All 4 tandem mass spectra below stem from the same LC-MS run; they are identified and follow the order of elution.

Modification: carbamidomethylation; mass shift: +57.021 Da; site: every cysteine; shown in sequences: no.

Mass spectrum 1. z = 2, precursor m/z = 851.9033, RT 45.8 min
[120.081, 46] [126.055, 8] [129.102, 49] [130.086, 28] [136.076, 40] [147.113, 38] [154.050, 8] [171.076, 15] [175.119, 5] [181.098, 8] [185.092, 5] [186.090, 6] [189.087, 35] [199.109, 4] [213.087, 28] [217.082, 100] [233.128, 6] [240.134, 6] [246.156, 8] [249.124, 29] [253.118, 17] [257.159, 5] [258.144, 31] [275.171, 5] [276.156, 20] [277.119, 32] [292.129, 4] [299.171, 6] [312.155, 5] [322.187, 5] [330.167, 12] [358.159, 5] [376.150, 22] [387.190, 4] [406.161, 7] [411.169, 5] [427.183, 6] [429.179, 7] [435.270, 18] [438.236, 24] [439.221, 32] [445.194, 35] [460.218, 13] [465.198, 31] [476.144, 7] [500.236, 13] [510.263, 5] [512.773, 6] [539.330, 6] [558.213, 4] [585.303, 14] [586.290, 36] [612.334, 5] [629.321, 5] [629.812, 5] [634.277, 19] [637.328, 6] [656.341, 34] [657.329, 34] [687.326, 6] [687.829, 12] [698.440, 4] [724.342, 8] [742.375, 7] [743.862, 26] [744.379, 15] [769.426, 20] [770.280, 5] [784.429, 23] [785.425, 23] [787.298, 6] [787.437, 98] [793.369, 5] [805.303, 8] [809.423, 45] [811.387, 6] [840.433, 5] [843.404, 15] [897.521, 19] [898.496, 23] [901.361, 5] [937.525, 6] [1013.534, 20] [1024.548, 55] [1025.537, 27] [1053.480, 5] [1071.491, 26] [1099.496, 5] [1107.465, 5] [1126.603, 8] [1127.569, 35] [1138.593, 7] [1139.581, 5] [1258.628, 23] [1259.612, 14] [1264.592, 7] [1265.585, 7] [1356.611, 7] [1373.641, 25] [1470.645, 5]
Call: SEIDMNDIKAFYQ[Deamidated]K - 99%
Ions assigned: 147.113 -> y1 | 276.156 -> y2 | 439.221 -> y3 | 586.290 -> y4 | 657.329 -> y5 | 785.425 -> y6 | 898.496 -> y7 | 1013.534 -> y8 | 1127.569 -> y9 | 1258.628 -> y10 | 629.812 -> y10^2 | 1373.641 -> y11 | 687.326 -> y11^2 | 743.862 -> y12^2 | 217.082 -> b2 | 330.167 -> b3 | 445.194 -> b4 | 805.303 -> b7 | 1264.592 -> b11 | 129.102 -> y1-H2O | 130.086 -> y1-NH3 | 258.144 -> y2-H2O | 1356.611 -> y11-NH3 | 312.155 -> b3-H2O | 427.183 -> b4-H2O | 787.298 -> b7-H2O | 901.361 -> b8-NH3 | 189.087 -> a2 | 358.159 -> int EID | 476.144 -> int DMND | 120.081 -> F immonium | 136.076 -> Y immonium | 1265.585 -> b11 13C

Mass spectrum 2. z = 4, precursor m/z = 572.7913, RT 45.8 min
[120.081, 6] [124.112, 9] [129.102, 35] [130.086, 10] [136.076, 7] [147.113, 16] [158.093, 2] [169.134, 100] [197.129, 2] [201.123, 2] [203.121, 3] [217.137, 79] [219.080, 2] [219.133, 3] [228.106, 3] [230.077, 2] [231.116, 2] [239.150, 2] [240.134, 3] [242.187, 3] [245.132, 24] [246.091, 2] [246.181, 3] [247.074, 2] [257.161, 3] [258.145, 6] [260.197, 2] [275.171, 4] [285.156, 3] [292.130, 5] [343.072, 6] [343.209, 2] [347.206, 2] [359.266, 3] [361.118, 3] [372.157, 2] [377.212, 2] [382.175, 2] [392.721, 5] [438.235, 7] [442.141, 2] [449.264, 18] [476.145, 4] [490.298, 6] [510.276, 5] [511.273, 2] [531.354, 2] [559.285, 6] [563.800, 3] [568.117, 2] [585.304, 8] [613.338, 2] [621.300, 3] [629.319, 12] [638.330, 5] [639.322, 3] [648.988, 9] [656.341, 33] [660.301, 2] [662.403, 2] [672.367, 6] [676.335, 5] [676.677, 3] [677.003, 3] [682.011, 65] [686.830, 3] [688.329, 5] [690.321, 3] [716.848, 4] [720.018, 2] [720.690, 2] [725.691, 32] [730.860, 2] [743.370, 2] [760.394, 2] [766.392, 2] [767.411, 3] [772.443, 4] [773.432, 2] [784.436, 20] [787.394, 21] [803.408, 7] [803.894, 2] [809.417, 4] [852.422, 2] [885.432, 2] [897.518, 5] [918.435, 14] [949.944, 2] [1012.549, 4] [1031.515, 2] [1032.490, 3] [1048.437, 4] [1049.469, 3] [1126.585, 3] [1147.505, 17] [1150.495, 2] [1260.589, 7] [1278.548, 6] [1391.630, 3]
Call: IMVSRSEIDMNDIKAFYQK - 99%
Ions assigned: 147.113 -> y1 | 275.171 -> y2 | 438.235 -> y3 | 585.304 -> y4 | 656.341 -> y5 | 784.436 -> y6 | 392.721 -> y6^2 | 897.518 -> y7 | 449.264 -> y7^2 | 1012.549 -> y8 | 1126.585 -> y9 | 563.800 -> y9^2 | 629.319 -> y10^2 | 686.830 -> y11^2 | 743.370 -> y12^2 | 648.988 -> y16^3 | 682.011 -> y17^3 | 725.691 -> y18^3 | 245.132 -> b2 | 803.408 -> b7 | 1031.515 -> b9 | 1391.630 -> b12 | 852.422 -> b15^2 | 129.102 -> y1-H2O | 130.086 -> y1-NH3 | 257.161 -> y2-H2O | 258.145 -> y2-NH3 | 767.411 -> y6-NH3 | 217.137 -> a2 | 203.121 -> int MV-CO | 219.080 -> int DM-CO | 230.077 -> int ND | 231.116 -> int MV | 242.187 -> int IK | 246.091 -> int MN | 247.074 -> int DM | 292.130 -> int YQ | 343.209 -> int VSR | 347.206 -> int KAF | 361.118 -> int DMN | 382.175 -> int AFY | 476.145 -> int DMND | 120.081 -> F immonium | 136.076 -> Y immonium

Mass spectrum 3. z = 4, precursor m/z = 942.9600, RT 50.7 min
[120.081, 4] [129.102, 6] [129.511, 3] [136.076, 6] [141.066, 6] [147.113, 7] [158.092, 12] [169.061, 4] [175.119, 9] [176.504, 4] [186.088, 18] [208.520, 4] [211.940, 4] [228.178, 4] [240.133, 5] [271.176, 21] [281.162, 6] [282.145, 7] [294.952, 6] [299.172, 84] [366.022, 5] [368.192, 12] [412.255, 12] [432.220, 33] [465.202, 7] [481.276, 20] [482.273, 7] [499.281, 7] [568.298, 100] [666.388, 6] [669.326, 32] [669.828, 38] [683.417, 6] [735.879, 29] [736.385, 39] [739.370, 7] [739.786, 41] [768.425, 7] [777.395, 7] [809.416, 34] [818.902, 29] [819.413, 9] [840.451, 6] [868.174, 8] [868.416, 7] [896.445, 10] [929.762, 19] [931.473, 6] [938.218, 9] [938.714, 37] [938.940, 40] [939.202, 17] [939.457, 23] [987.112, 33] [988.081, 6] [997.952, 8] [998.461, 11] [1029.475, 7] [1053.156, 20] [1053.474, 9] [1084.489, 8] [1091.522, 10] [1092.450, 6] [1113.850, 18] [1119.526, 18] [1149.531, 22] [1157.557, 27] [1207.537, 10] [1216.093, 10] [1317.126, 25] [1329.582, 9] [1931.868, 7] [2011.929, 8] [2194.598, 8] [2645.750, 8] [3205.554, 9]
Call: NALLSLAKGDRSEDFGVNEDLADSDARALYEAGER at M+1 - 90%
Ions assigned: 175.119 -> y1 | 432.220 -> y4 | 568.298 -> y10^2 | 669.326 -> y12^2 | 818.902 -> y15^2 | 997.952 -> y18^2 | 1149.531 -> y21^2 | 1119.526 -> y31^3 | 868.174 -> y32^4 | 896.445 -> y33^4 | 186.088 -> b2 | 299.172 -> b3 | 412.255 -> b4 | 499.281 -> b5 | 683.417 -> b7 | 735.879 -> b14^2 | 809.416 -> b15^2 | 1216.093 -> b23^2 | 1317.126 -> b25^2 | 169.061 -> b2-NH3 | 281.162 -> b3-H2O | 282.145 -> b3-NH3 | 481.276 -> b5-H2O | 666.388 -> b7-NH3 | 158.092 -> a2 | 271.176 -> a3 | 938.218 -> parent-H2O^4 | 120.081 -> F immonium | 136.076 -> Y immonium | 669.828 -> y12^2 13C | 736.385 -> b14^2 13C | 998.461 -> y18^2 13C

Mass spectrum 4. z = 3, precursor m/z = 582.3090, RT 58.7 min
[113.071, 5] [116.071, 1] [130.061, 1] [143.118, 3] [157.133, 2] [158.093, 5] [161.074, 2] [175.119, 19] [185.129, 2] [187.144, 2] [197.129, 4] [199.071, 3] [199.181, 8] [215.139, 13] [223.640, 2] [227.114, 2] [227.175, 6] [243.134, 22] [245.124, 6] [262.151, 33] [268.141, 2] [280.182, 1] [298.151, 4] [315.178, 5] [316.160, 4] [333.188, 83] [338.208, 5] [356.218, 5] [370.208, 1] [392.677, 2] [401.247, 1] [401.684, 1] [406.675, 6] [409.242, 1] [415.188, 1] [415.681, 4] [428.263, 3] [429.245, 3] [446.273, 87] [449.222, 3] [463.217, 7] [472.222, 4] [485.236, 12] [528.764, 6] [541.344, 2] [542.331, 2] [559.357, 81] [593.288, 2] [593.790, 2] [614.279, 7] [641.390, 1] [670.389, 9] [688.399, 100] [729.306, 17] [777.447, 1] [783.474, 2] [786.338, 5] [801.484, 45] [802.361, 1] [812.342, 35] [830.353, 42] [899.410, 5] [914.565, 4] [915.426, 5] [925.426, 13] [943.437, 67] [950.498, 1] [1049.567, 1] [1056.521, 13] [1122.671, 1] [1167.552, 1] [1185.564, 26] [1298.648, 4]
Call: [Acetyl]-GLGTDEDTLIEILASR - 90%
Ions assigned: 175.119 -> y1 | 262.151 -> y2 | 333.188 -> y3 | 446.273 -> y4 | 223.640 -> y4^2 | 559.357 -> y5 | 280.182 -> y5^2 | 688.399 -> y6 | 801.484 -> y7 | 401.247 -> y7^2 | 914.565 -> y8 | 158.093 -> y1-NH3 | 245.124 -> y2-NH3 | 315.178 -> y3-H2O | 316.160 -> y3-NH3 | 428.263 -> y4-H2O | 429.245 -> y4-NH3 | 541.344 -> y5-H2O | 542.331 -> y5-NH3 | 670.389 -> y6-H2O | 783.474 -> y7-H2O | 185.129 -> a2 | 187.144 -> int TL-CO | 197.129 -> int TL-H2O | 199.181 -> int LI-CO | 215.139 -> int TL | 227.175 -> int LI | 243.134 -> int IE | 338.208 -> int LIE-H2O | 356.218 -> int LIE

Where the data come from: Sample source (organism): Homo sapiens. Protease: trypsin. Tandem mass spectra were obtained by HCD.